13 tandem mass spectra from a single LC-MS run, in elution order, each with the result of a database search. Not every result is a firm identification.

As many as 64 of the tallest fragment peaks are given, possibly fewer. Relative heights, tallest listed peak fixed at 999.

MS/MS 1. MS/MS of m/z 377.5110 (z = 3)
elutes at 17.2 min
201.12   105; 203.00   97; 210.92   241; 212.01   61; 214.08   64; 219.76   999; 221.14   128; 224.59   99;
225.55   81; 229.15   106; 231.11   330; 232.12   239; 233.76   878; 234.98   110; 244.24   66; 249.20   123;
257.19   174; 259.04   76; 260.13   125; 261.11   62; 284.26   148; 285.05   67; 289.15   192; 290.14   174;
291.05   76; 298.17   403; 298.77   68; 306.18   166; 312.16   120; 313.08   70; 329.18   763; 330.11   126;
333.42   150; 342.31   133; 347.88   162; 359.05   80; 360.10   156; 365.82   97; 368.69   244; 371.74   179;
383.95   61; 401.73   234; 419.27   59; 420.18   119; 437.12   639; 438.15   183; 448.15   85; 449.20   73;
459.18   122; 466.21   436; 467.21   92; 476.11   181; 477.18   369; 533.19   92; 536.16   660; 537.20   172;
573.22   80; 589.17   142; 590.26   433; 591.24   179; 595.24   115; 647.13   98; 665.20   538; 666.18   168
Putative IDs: {"RGN(deam)HEVMMR": "98%"}
Calculated mass: 1129.5121 Da; Mass error: -0.8 ppm; From protein: Aconitate hydratase A (citB, P09339); Location: 726-734
Ions assigned: 214.08 -> b2 | 233.76 -> b4(2+) | 298.17 -> b5(2+) | 306.18 -> y2 | 329.18 -> b3 | 333.42 -> y5(2+) | 347.88 -> b6(2+) | 371.74 -> p-H2O(3+) | 401.73 -> y6(2+) | 419.27 -> y3-H2O | 437.12 -> y3 | 438.15 -> y3 M+1 | 459.18 -> y7(2+) | 466.21 -> b4 | 467.21 -> b4 M+1 | 536.16 -> y4 | 537.20 -> y4 M+1 | 595.24 -> b5 | 665.20 -> y5 | 666.18 -> y5 M+1

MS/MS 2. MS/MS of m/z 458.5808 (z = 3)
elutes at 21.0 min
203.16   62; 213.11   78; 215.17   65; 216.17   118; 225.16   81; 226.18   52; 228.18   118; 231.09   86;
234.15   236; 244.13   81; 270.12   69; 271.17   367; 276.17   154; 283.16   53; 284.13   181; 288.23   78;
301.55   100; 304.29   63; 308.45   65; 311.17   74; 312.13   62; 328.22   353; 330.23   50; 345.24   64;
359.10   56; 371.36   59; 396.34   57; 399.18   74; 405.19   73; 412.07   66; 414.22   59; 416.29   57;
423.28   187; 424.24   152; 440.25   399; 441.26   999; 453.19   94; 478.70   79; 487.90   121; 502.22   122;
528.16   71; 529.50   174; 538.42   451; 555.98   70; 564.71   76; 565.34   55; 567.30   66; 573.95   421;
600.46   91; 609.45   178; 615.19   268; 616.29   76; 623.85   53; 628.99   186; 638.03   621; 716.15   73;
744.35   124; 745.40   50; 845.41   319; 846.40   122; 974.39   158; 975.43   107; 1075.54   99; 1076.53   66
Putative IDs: {"VGAATETELK(but)ER": "65%"}
Ions assigned: 228.18 -> b3 | 304.29 -> y2 | 423.28 -> y6(2+) | 487.90 -> y7(2+) | 502.22 -> y3 | 538.42 -> y8(2+) | 573.95 -> y9(2+) | 600.46 -> b11(2+) or y10-H2O(2+) | 609.45 -> y10(2+) | 615.19 -> y4 | 616.29 -> y4 M+1 | 628.99 -> y11-H2O(2+) | 638.03 -> y11(2+) | 744.35 -> y5 | 745.40 -> y5 M+1 | 845.41 -> y6 | 846.40 -> y6 M+1 | 974.39 -> y7 | 975.43 -> y7 M+1 | 1075.54 -> y8 | 1076.53 -> y8 M+1

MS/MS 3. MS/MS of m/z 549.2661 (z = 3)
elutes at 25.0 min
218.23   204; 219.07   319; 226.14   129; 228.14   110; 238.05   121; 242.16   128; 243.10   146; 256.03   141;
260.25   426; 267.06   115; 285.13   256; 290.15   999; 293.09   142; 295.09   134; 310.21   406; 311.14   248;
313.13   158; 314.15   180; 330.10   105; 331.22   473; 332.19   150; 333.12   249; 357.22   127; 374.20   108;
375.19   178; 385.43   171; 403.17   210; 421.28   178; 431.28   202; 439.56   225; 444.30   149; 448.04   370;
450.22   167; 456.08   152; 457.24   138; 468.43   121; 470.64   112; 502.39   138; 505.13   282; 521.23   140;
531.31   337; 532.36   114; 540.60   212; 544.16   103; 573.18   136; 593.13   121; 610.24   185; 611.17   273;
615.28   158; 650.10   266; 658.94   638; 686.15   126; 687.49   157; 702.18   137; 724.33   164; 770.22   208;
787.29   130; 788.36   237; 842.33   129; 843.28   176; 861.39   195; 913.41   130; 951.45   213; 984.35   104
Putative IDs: {"GNASPGTTVHIYN(deam)GEK": "98%"}
Calculated mass: 1644.7744 Da; Mass error: +1.3 ppm; From protein: Bacillopeptidase F (bpr, P16397); Location: 1177-1192
Ions assigned: 243.10 -> b3 | 330.10 -> b4 | 333.12 -> y3 | 448.04 -> y4 | 531.31 -> y9(2+) | 610.24 -> y11(2+) | 611.17 -> y5 | 658.94 -> y12(2+) | 686.15 -> b8 or b14(2+) | 724.33 -> y6 | 861.39 -> y7

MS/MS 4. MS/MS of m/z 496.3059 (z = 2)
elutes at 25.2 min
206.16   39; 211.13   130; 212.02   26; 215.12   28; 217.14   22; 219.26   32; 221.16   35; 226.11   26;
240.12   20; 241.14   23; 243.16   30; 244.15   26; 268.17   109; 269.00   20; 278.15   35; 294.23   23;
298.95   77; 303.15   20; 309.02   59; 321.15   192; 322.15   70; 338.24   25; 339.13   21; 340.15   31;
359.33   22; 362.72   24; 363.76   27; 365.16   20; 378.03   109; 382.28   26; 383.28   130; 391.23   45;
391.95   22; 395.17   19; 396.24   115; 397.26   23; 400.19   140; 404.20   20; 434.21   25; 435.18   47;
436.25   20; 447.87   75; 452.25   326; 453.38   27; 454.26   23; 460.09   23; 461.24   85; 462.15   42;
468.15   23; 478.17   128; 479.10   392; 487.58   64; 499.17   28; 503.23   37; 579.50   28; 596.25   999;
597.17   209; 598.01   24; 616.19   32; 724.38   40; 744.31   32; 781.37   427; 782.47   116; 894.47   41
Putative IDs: {"PIGKPVPGAR": "99%"}
Calculated mass: 990.5974 Da; Mass error: -0.2 ppm; Peptide ends: one end was not made by the enzyme
Ions assigned: 211.13 -> b2 | 240.12 -> a3 | 268.17 -> b3 | 303.15 -> y3 | 362.72 -> y7(2+) | 391.23 -> y8(2+) | 396.24 -> b4 | 397.26 -> b4 M+1 | 400.19 -> y4 | 499.17 -> y5 | 596.25 -> y6 | 597.17 -> y6 M+1 | 724.38 -> y7 | 781.37 -> y8 | 782.47 -> y8 M+1 | 894.47 -> y9

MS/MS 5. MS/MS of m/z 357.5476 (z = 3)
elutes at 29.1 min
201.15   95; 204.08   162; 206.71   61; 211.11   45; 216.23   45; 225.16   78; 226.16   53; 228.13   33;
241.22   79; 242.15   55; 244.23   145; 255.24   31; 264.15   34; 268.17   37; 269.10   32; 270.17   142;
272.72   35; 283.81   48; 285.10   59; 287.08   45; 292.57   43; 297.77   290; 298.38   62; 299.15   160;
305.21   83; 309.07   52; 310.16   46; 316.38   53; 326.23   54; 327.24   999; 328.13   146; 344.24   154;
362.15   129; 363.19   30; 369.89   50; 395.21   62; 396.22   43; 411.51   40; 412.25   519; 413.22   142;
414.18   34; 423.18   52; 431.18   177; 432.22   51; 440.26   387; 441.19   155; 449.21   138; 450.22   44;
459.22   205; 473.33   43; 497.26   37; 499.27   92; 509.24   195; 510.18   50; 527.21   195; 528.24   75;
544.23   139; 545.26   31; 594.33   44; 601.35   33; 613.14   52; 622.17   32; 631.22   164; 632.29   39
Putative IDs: unknown

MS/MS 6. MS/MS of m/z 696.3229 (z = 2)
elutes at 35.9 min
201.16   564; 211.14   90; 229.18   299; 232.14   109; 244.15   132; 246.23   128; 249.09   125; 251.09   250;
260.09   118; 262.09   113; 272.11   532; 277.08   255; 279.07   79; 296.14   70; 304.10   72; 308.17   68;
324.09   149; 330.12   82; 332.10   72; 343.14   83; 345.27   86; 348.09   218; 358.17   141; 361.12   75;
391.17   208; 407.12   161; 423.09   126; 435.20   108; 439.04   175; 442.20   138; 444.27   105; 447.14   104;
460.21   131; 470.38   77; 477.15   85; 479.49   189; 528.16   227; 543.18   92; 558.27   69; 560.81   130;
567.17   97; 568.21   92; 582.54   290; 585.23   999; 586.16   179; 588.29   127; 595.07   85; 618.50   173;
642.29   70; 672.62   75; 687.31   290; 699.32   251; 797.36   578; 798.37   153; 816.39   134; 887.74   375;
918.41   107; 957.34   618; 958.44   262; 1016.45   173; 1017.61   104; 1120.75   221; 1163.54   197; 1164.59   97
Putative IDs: {"GVDYC(cam)VIGHSER": "99%"}
Calculated mass: 1390.6299 Da; Mass error: +0.9 ppm; From protein: Triosephosphate isomerase (tpiA, P27876); Location: 87-98; Peptide ends: one end was not made by the enzyme
Ions assigned: 244.15 -> a3 | 272.11 -> b3 | 304.10 -> y2 | 391.17 -> y3 | 407.12 -> a4 | 435.20 -> b4 | 470.38 -> y8-H2O(2+) | 479.49 -> y8(2+) | 528.16 -> y4 | 560.81 -> y9(2+) | 567.17 -> a5 | 585.23 -> y5 | 586.16 -> y5 M+1 | 595.07 -> b5 | 618.50 -> y10(2+) | 687.31 -> p-H2O(2+) | 797.36 -> y7 | 798.37 -> y7 M+1 | 957.34 -> y8 | 958.44 -> y8 M+1

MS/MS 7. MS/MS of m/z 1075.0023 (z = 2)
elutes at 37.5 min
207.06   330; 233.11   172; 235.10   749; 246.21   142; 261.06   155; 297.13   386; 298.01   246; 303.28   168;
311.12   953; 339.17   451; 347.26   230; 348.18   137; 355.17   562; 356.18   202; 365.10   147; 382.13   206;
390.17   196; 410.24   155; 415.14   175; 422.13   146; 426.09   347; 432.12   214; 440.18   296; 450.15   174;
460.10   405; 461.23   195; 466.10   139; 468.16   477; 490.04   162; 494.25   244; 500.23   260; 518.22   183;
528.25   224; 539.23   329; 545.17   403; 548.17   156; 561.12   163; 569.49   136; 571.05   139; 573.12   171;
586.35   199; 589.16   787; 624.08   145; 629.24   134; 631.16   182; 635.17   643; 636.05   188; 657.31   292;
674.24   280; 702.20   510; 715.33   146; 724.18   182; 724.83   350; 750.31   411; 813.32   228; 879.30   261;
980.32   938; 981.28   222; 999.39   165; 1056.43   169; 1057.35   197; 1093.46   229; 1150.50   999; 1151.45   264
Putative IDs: {"YALD(-h2o)GAEPAEGITEDSSNTVK": "55%", "YALDGAE(-h2o)PAEGITEDSSNTVK": "20%", "YALDGAEPAE(-h2o)GITEDSSNTVK": "10%"}
From protein: Phosphate-binding protein PstS (pstS, P46338); Location: 180-200
Ions assigned (first sequence): 207.06 -> a2 | 235.10 -> b2 | 246.21 -> y2 | 347.26 -> y3 | 461.23 -> y4 | 545.17 -> a6 | 548.17 -> y5 | 573.12 -> b6 | 635.17 -> y6 | 636.05 -> y6 M+1 | 674.24 -> a7 | 702.20 -> b7 | 724.83 -> y14(2+) | 750.31 -> y7 | 879.30 -> y8 | 980.32 -> y9 | 981.28 -> y9 M+1 | 999.39 -> b10 | 1056.43 -> b11 | 1093.46 -> y10 | 1150.50 -> y11

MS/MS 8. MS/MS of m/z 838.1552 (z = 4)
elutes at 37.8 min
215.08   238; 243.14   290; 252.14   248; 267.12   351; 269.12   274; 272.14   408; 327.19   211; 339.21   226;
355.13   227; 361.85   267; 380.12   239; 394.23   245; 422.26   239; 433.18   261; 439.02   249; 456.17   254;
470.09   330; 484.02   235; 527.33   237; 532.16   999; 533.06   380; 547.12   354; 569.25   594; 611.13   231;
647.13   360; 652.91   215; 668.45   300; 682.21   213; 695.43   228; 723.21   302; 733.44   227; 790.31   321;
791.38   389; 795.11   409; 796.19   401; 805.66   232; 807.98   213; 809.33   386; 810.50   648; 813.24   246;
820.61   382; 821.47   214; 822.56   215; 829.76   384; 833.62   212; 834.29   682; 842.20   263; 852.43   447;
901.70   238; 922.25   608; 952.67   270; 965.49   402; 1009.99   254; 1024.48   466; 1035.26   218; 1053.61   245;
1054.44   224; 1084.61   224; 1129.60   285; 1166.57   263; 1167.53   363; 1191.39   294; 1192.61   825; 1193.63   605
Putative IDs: {"LGGPNFHEIPINRPVC(cam)PFHNNQYDGYHR via the M+1 peak": "90%"}
Calculated mass: 3347.5795 Da; From protein: Catalase-2 (katE, P42234); Location: 373-400
Ions assigned: 422.26 -> b5-NH3 | 439.02 -> b5 | 532.16 -> y4 | 533.06 -> y4 M+1 | 647.13 -> y5 | 723.21 -> b7 or b13(2+) | 810.50 -> y6 | 833.62 -> p-H2O(4+) | 852.43 -> b8 | 901.70 -> b16(2+) or b23(3+) | 952.67 -> y15(2+) | 965.49 -> b9 | 1166.57 -> y9 | 1192.61 -> y19(2+)

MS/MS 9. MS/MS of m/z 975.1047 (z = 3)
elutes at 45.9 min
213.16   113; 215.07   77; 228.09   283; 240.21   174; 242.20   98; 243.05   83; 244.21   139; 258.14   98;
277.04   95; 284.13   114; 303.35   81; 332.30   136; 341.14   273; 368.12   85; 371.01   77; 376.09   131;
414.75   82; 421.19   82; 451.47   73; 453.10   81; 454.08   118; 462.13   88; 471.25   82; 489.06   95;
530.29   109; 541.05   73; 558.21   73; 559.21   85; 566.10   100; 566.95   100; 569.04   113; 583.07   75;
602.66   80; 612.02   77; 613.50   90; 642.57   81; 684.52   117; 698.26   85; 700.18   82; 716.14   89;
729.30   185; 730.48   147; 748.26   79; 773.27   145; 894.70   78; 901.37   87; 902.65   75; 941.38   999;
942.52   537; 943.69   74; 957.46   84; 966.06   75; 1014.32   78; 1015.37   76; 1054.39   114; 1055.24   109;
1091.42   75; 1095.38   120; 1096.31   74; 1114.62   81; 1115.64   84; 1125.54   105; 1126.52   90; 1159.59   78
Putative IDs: {"ASVYHSASSTWNETEM(ox)AIPDYIYDR via the M+1 peak": "90%"}
Calculated mass: 2921.2814 Da; From protein: Endospore coat-associated protein YheC (yheC, O07544); Location: 49-73
Ions assigned: 258.14 -> b3 | 421.19 -> b4 | 453.10 -> y3 | 471.25 -> y7(2+) | 558.21 -> b5 | 566.10 -> y4 | 698.26 -> b7-H2O | 716.14 -> b7 | 729.30 -> y5 | 941.38 -> y7 | 942.52 -> y7 M+1 | 1054.39 -> y8 | 1125.54 -> y9 | 1126.52 -> y9 M+1 | 1159.59 -> b11-H2O

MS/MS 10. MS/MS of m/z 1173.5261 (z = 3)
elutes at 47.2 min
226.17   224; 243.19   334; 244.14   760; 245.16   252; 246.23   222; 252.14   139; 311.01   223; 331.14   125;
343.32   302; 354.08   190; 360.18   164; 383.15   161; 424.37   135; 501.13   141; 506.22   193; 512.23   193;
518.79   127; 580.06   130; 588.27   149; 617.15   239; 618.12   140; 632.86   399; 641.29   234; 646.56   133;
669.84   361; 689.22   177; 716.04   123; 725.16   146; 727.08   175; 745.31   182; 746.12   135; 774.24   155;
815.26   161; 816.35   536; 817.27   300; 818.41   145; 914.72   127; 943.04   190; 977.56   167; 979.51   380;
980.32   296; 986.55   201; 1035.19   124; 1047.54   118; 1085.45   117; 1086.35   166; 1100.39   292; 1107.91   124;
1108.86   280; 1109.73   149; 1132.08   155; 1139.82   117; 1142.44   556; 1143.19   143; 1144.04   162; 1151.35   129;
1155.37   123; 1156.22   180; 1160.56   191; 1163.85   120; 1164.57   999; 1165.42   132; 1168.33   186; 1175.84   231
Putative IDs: {"SADTHM(ox)DFDLDLAVSTSNENPVYYAQYAHAR via the M+1 peak": "40%", "SADTHM(ox)DFDLDLAVSTSN(deam)ENPVYYAQYAHAR": "30%", "SADTHM(ox)DFDLDLAVSTSNEN(deam)PVYYAQYAHAR": "25%"}
From protein: Arginine--tRNA ligase (argS, P46906); Location: 413-443
Ions assigned (first sequence): 383.15 -> y3 | 512.23 -> b5 | 518.79 -> b9(2+) | 617.15 -> y5 | 632.86 -> b11(2+) | 641.29 -> b6-H2O | 669.84 -> y11(2+) | 727.08 -> y12(2+) | 745.31 -> y6 | 774.24 -> b7 | 816.35 -> y7 | 817.27 -> y7 M+1 | 979.51 -> y8 | 980.32 -> y8 M+1 | 1142.44 -> y9

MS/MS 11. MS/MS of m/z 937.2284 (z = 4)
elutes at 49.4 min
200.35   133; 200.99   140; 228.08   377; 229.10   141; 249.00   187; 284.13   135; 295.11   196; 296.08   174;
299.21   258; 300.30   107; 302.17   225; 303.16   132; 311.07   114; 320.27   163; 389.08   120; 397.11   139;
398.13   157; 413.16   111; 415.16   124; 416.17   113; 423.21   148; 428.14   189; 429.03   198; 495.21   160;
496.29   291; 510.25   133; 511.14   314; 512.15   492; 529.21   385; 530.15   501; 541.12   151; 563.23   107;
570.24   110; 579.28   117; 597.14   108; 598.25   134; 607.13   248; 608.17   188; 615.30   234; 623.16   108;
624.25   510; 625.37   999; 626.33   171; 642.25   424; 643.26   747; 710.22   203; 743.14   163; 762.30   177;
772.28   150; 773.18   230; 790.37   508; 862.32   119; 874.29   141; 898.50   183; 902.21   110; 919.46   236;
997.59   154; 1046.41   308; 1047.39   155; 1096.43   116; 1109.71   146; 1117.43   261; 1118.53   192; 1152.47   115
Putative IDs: {"NLDNIESVKEDILAKHPEASVIVLAGDMSDQHTR via the M+1 peak": "85%"}
Calculated mass: 3743.8789 Da; From protein: NADPH-dependent reductase BacG (bacG, P39644); Location: 36-69
Ions assigned: 228.08 -> b2 | 413.16 -> y3 | 495.21 -> y8(2+) | 541.12 -> y4 | 570.24 -> b5 | 743.14 -> y6 | 874.29 -> y7 | 1046.41 -> y9 | 1047.39 -> y9 M+1 | 1096.43 -> y20(2+) | 1117.43 -> y10 | 1118.53 -> y10 M+1 | 1152.47 -> b21(2+)

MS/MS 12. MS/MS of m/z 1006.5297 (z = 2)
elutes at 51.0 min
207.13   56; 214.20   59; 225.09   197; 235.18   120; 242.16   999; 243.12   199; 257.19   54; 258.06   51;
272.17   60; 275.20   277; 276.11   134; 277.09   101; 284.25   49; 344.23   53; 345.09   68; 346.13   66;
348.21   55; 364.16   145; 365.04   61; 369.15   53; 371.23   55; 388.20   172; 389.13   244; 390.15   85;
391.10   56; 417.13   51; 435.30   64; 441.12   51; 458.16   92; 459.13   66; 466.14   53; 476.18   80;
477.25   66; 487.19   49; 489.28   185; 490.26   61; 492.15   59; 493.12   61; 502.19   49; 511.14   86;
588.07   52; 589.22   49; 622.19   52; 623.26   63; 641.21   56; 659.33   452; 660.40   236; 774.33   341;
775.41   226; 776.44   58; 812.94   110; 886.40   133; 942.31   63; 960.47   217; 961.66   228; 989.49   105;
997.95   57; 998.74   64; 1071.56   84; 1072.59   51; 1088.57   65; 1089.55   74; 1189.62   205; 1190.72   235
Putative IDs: {"LQFSFEATQWN(deam)GLTIKK": "98%"}
Calculated mass: 2011.0415 Da; Mass error: +1.7 ppm; From protein: Major biofilm matrix component (tasA, P54507); Location: 224-240
Ions assigned: 214.20 -> a2 | 225.09 -> b2-NH3 | 242.16 -> b2 | 257.19 -> y2-H2O | 275.20 -> y2 | 388.20 -> y3 | 389.13 -> b3 | 390.15 -> b3 M+1 | 458.16 -> b4-H2O | 476.18 -> b4 | 489.28 -> y4 | 490.26 -> y4 M+1 | 623.26 -> b5 | 659.33 -> y6 | 660.40 -> y6 M+1 | 774.33 -> y7 | 886.40 -> y15(2+) | 960.47 -> y8 | 1071.56 -> y9-NH3 | 1072.59 -> y9-NH3 M+1 | 1088.57 -> y9 | 1189.62 -> y10

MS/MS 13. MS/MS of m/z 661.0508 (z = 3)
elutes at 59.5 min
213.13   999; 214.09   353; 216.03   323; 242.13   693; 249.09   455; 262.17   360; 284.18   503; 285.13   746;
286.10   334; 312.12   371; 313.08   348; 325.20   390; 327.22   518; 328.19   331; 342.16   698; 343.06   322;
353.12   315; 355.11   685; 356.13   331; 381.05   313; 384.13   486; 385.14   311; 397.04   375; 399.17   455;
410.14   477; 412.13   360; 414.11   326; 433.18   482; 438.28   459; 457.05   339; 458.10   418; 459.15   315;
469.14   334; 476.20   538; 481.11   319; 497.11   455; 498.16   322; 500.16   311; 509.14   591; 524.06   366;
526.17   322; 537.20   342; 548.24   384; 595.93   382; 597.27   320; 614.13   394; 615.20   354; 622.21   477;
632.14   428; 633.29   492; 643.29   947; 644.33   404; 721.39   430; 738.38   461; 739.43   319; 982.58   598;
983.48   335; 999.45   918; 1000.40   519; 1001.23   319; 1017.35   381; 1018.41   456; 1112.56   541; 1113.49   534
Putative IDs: {"VLNGLGIAIIST(-h2o)SQGVLTDK": "35%", "VLNGLGIAIISTS(-h2o)QGVLTDK": "25%", "VLNGLGIAIISTSQGVLT(-h2o)DK": "10%", "VLNGLGIAIIS(-h2o)TSQGVLTDK": "10%"}
Ions assigned (first sequence): 213.13 -> b2 | 262.17 -> y2 | 327.22 -> b3 | 384.13 -> b4 | 476.20 -> y4 | 509.14 -> y10(2+) | 526.17 -> b11(2+) | 622.21 -> y12(2+) | 738.38 -> b8

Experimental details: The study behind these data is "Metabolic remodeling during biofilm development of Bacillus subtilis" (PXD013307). The sample under study is from Bacillus subtilis subsp. subtilis NCIB 3610 = ATCC 6051 = DSM 10. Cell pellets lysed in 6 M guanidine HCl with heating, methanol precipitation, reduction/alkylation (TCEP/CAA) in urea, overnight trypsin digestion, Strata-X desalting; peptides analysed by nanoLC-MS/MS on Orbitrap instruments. Sample conditions: strain: NCIB 3610; material: pellicle biofilm cells; time: 32 h. The digesting enzyme was trypsin. Which fragmentation method? HCD. MS2 resolution: low (0.5 m/z tolerance).